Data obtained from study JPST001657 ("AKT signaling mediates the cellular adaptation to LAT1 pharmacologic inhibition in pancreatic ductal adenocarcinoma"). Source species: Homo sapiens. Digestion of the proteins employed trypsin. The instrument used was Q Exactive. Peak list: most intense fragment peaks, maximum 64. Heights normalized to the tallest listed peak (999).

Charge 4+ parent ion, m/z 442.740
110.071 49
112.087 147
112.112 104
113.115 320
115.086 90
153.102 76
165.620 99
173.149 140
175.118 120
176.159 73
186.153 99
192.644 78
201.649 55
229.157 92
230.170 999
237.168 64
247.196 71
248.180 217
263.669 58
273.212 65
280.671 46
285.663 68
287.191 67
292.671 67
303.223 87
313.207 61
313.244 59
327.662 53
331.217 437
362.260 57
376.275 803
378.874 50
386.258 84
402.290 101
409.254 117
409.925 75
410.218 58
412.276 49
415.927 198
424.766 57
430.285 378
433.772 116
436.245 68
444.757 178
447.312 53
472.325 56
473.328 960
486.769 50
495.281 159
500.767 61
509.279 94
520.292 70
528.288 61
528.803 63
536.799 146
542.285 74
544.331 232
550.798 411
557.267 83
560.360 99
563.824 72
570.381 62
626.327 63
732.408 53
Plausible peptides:
1) [+229.1629]-TVNSTRET[+79.9663]PPK[+229.1629] 0.99
Monoisotopic mass: 1766.9334 Da | Bonds covered: 9 of 10 | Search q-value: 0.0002 | Protein match: Heterochromatin protein 1-binding protein 3 (HP1BP3, Q5SSJ5) | Location: 44-54 | Species: Homo sapiens | Measured neutral mass: 1766.931 Da | Order not shown by the fragments: S4-T5
Explained peaks:
| m/z | ion |
|---|---|
| 112.087 | imm. R-NH3 |
| 230.170 | cleaved tag |
| 237.168 | y2++ |
| 303.223 | a1+ |
| 331.217 | b1+ |
| 376.275 | y1+ |
| 402.290 | a2+ |
| 412.276 | b2-H2O+ |
| 430.285 | b2+ |
| 436.245 | b6-NH3++ |
| 444.757 | b6++ |
| 473.328 | y2+ |
| 500.767 | b7-NH3++ |
| 509.279 | b7++ |
| 544.331 | b3+ |
| 550.798 | b8-H3PO4++ |
| 563.824 | y8-H3PO4++ |
| 570.381 | y3+ |
| 732.408 | b5+ |